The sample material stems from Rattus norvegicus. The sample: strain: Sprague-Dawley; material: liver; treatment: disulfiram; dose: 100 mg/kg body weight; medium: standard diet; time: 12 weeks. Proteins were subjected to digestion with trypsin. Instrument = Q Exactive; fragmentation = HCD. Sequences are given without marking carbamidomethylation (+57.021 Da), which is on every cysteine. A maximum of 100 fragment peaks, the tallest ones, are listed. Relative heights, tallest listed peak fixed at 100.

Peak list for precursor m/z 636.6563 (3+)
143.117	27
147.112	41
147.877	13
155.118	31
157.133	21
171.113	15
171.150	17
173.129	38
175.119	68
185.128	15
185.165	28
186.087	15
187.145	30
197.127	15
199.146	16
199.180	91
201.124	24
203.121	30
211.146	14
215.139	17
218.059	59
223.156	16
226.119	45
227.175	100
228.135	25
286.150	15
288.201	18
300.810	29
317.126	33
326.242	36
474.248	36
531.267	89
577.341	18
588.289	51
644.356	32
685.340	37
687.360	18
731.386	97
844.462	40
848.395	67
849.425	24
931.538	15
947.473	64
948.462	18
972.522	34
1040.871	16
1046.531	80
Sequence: GCVYGQTAVQLSLGPMAR
Match confidence: 0.99
Modifications: only the fixed ones
Formula: C81H134N24O25S2
Precursor error: +4.0 ppm
Share of listed intensity explained: 29%
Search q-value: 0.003
Residues whose order the peaks leave open: G1-C2, Y4-V9, P15-A17
What each peak is: 175.119 = y1; 474.248 = y4; 531.267 = y5; 644.356 = y6; 731.386 = y7; 844.462 = y8; 972.522 = y9; 218.059 = b2; 317.126 = b3